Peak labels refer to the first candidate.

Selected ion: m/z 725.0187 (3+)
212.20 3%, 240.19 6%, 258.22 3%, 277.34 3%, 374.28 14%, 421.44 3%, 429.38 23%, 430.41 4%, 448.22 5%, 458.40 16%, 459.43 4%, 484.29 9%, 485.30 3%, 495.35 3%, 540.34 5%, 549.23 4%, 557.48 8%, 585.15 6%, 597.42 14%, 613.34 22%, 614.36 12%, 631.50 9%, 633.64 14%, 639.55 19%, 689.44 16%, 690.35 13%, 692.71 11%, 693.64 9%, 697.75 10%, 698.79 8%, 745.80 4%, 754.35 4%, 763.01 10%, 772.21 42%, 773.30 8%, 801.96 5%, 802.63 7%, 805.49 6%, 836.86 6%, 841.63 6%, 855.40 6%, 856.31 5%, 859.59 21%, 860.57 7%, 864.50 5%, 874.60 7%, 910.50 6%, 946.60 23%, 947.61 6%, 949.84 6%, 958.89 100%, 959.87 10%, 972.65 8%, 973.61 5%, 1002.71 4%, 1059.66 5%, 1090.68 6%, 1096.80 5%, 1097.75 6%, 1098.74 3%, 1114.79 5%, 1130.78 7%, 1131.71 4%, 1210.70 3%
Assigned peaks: 429.38 y5, 557.48 y6, 802.63 y9, 859.59 y10, 946.60 y11, 1059.66 y12, 772.21 y16^2, 958.89 y19^2, 639.55 y19^3, 258.22 b2, 631.50 b5, 1114.79 b9, 763.01 y16-18^2, 240.19 b2-18, 613.34 b5-18, 1210.70 b10-17, 484.29 b4-18 or b8-18^2, 860.57 y10 isotope, 947.61 y11 isotope
Proposed sequence: QEPFEPKEEISGSGTQPGGAK
Conf.: firm
Chemical formula: C93H145N25O35
Precursor mass error: +0.4 ppm
Protein match: Zinc finger and BTB domain-containing protein 9 (ZBTB9, Q96C00)
Protein positions: 287-307
Order not shown by the fragments: Q1-E2, P3-E5, P6-E9, S13-T15, P17-K21

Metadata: Sample origin: Homo sapiens. BioID proximity biotinylation was used to map the in-cell neighbours of the invadopodia protein Tks5 in MDA-MB-231 breast cancer cells seeded on gelatin. Biotinylated proteins captured from cells expressing full-length Tks5-BirA*, PX-domain-deleted Tks5-BirA* (short form, not localized to invadopodia) or BirA* alone were compared by label-free quantification, with biological duplicates each injected three times. Experimental condition: strain: MDA-MB-231; material: cells; extract: avidin pulldown of biotinylated proteins. The proteins had been digested by trypsin. Instrument: LTQ Orbitrap Velos. Fragment tolerance: 0.5 m/z.